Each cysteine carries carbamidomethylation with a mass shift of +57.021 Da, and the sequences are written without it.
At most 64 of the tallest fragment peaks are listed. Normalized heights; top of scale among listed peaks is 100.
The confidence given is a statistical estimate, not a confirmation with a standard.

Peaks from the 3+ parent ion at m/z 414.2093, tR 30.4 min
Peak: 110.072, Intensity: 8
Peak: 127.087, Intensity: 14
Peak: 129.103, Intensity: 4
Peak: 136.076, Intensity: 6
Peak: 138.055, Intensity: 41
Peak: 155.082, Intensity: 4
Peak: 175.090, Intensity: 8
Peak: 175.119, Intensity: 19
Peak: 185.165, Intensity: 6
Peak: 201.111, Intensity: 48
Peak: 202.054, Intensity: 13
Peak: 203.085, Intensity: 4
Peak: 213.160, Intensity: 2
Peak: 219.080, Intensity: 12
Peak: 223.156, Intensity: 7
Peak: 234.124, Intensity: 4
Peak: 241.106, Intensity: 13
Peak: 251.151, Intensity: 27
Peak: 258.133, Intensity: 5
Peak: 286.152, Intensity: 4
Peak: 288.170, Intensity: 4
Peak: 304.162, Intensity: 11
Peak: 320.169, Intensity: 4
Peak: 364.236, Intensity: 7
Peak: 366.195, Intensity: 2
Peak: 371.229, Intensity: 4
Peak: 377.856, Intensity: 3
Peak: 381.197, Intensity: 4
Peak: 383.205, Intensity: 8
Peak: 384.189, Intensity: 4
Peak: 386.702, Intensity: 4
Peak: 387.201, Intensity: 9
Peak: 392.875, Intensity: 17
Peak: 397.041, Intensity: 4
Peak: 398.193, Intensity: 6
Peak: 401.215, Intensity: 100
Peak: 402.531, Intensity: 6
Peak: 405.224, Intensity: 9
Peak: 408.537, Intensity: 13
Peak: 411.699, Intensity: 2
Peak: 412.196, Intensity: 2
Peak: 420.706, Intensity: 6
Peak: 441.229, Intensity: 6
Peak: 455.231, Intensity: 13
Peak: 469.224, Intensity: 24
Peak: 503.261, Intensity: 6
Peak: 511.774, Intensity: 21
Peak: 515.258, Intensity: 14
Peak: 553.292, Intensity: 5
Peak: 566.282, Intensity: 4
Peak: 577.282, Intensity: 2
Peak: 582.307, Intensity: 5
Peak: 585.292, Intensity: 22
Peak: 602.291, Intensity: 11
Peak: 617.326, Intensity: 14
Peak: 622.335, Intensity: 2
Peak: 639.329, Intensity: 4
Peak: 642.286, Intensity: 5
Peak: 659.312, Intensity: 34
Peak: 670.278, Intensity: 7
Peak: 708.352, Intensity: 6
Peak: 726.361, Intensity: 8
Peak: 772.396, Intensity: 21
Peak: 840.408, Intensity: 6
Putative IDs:
1. AM(+15.99)LHIGSNPER	99%
Elemental formula: C51H85N17O17S | Theoretical neutral mass: 1239.6030 Da | Share of listed intensity explained: 74% | From protein: Transcription factor EB (TFEB, P19484) | Residues: 145-155 | Organism: Homo sapiens | Neutral mass: 1239.606 Da | Order taken from the database: none
Labelled peaks: 401.215 [y_3], 201.111 [y_3²⁺], 659.312 [y_6], 251.151 [int LH], 469.224 [b_4], 585.292 [y_10²⁺], 511.774 [y_9²⁺], 772.396 [y_7], 175.119 [y_1], 392.875 [precursor-CH4SO³⁺], 515.258 [y_4], 455.231 [y_8²⁺], 408.537 [precursor-NH3³⁺], 219.080 [b_2], 602.291 [y_5], 304.162 [y_2], 405.224 [b_4-CH4SO], 726.361 [b_7], 110.072 [imm. H], 383.205 [y_3-H2O], 223.156 [int LH-CO], 364.236 [int LHI], 840.408 [b_8], 420.706 [b_8²⁺], 503.261 [y_9-NH3²⁺], 441.229 [a_4], 708.352 [b_7-H2O], 582.307 [b_5], 258.133 [y_4²⁺], 642.286 [y_6-NH3], 553.292 [y_10-CH4SO²⁺], 639.329 [b_6], 386.702 [y_7²⁺], 320.169 [b_6²⁺], 384.189 [y_3-NH3], 155.082 [b_2-CH4SO], 286.152 [y_2-H2O], 412.196 [b_8-NH3²⁺], 411.699 [b_8-H2O²⁺]

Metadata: The sample originates from Homo sapiens. MS2 fragmentation method: HCD.